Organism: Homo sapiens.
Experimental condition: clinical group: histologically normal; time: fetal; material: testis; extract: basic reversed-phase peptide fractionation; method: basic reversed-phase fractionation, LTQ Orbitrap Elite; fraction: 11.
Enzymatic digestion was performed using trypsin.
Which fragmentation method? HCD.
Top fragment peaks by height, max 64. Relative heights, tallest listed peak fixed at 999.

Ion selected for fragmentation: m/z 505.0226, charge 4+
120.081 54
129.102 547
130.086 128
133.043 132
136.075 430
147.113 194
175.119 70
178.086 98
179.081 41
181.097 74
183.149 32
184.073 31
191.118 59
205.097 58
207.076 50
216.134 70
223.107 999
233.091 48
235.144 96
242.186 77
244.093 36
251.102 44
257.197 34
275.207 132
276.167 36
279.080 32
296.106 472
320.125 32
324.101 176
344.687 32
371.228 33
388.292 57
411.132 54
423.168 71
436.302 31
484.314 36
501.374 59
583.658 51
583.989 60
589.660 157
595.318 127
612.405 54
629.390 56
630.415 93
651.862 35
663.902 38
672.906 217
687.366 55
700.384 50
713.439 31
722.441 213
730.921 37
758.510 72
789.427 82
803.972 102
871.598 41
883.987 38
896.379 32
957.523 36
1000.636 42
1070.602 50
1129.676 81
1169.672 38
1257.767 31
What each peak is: 223.107: a2, 129.102: y1-18, 296.106: int(YC(cam)-28), 136.075: Imm-Y, 672.906: y11^2, 722.441: y12^2, 147.113: y1, 324.101: int(YC(cam)), 589.660: y14^3, 275.207: y2, 133.043: Imm-C(cam), 130.086: y1-17, 803.972: y13^2, 630.415: y5, 1129.676: y9, 242.186: int(LK), 758.510: y6, 423.168: int(C(cam)YV), 216.134: int(SK), 501.374: y4, 388.292: y3, 629.390: y10^2, 411.132: b3, 612.405: y5-18, 233.091: b2-18, 251.102: b2, 1000.636: y8, 871.598: y7, 663.902: y11-18^2, 883.987: y14^2, 484.314: int(LKEL), 257.197: y2-18, 371.228: int(ELK), 1257.767: y10, 713.439: y12-18^2, 436.302: y7^2
Suggested sequence: SYC(cam)YVSKEELKELLKK
ID confidence: secure
Other contenders: -
Mods: carbamidomethylation on C3
Calculated monoisotopic mass: 2016.0602 Da
Matched intensity: 77%
Observed mass: 2016.061 Da